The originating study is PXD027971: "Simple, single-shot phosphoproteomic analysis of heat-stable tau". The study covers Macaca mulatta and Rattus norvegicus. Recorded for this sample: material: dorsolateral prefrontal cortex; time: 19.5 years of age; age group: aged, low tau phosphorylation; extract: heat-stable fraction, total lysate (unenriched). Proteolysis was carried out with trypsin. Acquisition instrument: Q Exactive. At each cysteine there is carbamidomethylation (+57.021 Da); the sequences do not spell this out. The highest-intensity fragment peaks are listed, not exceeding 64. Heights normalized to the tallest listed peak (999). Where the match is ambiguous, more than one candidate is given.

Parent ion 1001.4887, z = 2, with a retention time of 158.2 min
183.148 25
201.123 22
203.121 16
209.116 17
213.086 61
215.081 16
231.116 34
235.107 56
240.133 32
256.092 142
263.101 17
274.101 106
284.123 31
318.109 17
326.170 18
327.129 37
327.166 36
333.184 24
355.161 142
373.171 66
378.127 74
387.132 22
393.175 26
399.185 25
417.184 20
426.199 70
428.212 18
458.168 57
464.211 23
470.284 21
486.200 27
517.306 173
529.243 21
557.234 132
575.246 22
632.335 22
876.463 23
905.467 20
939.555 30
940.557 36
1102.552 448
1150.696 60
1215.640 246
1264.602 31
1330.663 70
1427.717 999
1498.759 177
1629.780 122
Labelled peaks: 201.123 is int TV, 203.121 is int VM-CO, 213.086 is int PD, 231.116 is int VM, 256.092 is b3-H2O, 274.101 is b3, 284.123 is int APD, 326.170 is int PDL, 333.184 is y3, 355.161 is b4-H2O, 373.171 is b4, 486.200 is b5-H2O, 517.306 is y5, 557.234 is b6-H2O, 575.246 is b6, 632.335 is y6, 876.463 is y8, 1102.552 is y10, 1215.640 is y11, 1330.663 is y12, 1427.717 is y13, 1498.759 is y14, 1629.780 is y15
Best hit: N[+0.9840]GTVMAPDLPEMLDLAGTR, probability 0.98
Mods: deamidation on N1 | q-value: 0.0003